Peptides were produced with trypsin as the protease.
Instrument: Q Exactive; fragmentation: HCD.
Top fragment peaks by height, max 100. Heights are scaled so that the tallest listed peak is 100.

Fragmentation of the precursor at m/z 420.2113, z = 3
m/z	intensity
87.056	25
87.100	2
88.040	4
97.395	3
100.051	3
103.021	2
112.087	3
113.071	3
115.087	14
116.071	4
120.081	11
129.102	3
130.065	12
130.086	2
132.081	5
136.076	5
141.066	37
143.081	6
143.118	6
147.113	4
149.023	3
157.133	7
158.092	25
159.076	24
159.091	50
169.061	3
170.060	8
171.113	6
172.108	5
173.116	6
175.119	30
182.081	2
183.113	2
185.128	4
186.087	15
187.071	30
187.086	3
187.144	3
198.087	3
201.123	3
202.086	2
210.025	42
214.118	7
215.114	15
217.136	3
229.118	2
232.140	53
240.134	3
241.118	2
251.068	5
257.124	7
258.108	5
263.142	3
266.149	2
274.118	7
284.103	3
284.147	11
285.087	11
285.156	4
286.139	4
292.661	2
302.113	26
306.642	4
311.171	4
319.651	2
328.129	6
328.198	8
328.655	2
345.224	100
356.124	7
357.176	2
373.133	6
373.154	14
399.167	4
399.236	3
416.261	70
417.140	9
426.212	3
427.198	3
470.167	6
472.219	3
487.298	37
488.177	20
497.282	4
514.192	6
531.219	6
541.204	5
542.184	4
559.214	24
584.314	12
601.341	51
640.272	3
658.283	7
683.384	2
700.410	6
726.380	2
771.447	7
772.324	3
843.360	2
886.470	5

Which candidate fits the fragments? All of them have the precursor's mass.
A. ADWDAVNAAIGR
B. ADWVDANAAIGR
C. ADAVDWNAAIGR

Best fit: A
Matched b and y ion counts: 17 for A, 14 for B and 13 for C.

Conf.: almost certain, 99%
Assigned peaks:
175.12 y1
232.14 y2
345.22 y3
173.12 y3^2+
416.26 y4
487.30 y5
601.34 y6
700.41 y7
771.45 y8
886.47 y9
187.07 b2
373.15 b3
488.18 b4
559.21 b5
658.28 b6
772.32 b7
843.36 b8
158.09 y1-NH3
215.11 y2-NH3
328.20 y3-NH3
399.24 y4-NH3
584.31 y6-NH3
292.66 y6-NH3^2+
683.38 y7-NH3
169.06 b2-H2O
470.17 b4-H2O
541.20 b5-H2O
640.27 b6-H2O
159.08 a2
531.22 a5
115.09 internal AA-CO
143.08 internal AA
143.12 internal AV-CO
157.13 internal AI-CO
171.11 internal AV
185.13 internal AI
186.09 internal NA
214.12 internal VN
257.12 internal NAA
274.12 internal DW-CO
285.16 internal AVN
286.14 internal DAV
302.11 internal DW
417.14 internal DWD
472.22 internal WDAV
87.06 Imm-N
88.04 Imm-D
112.09 Imm-R-NH3
159.09 Imm-W